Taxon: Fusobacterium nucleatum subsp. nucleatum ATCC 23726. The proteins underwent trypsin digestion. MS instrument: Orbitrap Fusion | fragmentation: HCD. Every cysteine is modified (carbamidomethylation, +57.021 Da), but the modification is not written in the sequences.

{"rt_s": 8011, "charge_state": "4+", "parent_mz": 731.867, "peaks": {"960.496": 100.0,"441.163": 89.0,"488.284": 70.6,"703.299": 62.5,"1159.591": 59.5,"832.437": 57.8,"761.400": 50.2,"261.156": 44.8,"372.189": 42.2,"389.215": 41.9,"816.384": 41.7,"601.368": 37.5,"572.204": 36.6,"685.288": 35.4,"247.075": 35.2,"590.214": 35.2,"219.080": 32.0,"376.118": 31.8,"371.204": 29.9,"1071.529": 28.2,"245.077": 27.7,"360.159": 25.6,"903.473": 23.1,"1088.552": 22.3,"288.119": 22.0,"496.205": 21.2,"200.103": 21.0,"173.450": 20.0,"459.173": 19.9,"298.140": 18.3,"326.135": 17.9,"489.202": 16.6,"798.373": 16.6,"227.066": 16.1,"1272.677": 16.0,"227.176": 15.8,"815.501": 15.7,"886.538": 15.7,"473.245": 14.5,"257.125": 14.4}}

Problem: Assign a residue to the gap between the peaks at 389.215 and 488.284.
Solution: The residue mass of valine (V) is 99.068, which matches the gap of 99.069.

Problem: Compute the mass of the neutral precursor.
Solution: Result 2923.439 Da; calc: (m/z − 1.00728) × 4.

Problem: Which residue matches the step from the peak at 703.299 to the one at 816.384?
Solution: The match is leucine or isoleucine (L/I): gap 113.085, residue mass 113.084.

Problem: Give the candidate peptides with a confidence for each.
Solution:
* EDVDMIILATTTADYIAQGAACIVQNK	0.99

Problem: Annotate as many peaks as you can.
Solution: 200.103 internal AQ, 227.066 b2-H2O, 227.176 internal II, 245.077 b2, 257.125 internal AQG, 261.156 y2, 288.119 internal TAD, 326.135 b3-H2O, 360.159 internal DMI, 371.204 y3-H2O, 372.189 y3-NH3, 389.215 y3, 441.163 b4-H2O, 459.173 b4, 473.245 internal DMII, 488.284 y4, 572.204 b5-H2O, 590.214 b5, 601.368 y5, 685.288 b6-H2O, 703.299 b6, 761.400 y6, 798.373 b7-H2O, 816.384 b7, 832.437 y7, 903.473 y8, 960.496 y9, 1071.529 y10-NH3, 1088.552 y10, 1159.591 y11, 1272.677 y12
Probably mixed in: DMELIELNEAFAAQSLGVIK, charge 3, m/z 731.05; its peaks: 247.075 b2, 376.118 b3, 489.202 b4, 815.501 y8, 886.538 y9